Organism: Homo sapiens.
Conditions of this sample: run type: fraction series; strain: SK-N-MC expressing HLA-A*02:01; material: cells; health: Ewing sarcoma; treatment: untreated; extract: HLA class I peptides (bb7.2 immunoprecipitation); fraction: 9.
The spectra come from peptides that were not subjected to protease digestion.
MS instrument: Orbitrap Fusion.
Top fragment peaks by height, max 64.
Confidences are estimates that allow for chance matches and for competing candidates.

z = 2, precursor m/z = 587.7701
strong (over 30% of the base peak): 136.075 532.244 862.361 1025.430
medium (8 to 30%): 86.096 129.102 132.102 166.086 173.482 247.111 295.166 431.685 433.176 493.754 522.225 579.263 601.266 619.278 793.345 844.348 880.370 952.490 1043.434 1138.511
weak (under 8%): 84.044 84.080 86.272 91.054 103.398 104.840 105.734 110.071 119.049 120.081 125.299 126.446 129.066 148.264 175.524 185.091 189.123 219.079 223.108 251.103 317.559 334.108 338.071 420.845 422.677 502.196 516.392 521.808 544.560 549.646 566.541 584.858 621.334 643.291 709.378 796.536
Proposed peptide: VM(+15.99)ADVSSSSYL [0.99]
Mods: oxidation on M2
Molecular formula: C49H79N11O20S
Theoretical neutral mass: 1173.5224 Da
Share of listed intensity explained: 64%
Backbone bonds with an ion: 7 of 10
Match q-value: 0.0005
Source protein: Protein strawberry notch homolog 2 (SBNO2, Q9Y2G9)
Protein positions: 1181-1191
Neutral mass: 1173.526 Da
Assigned peaks: [(86.096, "L/I immonium"), (132.102, "y1"), (136.075, "Y immonium"), (219.079, "int M(+15.99)A"), (223.108, "int SY-CO"), (247.111, "b2"), (251.103, "int SY"), (295.166, "y2"), (334.108, "int M(+15.99)AD"), (433.176, "b4"), (532.244, "b5"), (601.266, "b6-H2O"), (619.278, "b6"), (643.291, "y6"), (793.345, "b8"), (862.361, "b9-H2O"), (880.370, "b9"), (1025.430, "b10-H2O"), (1043.434, "b10")]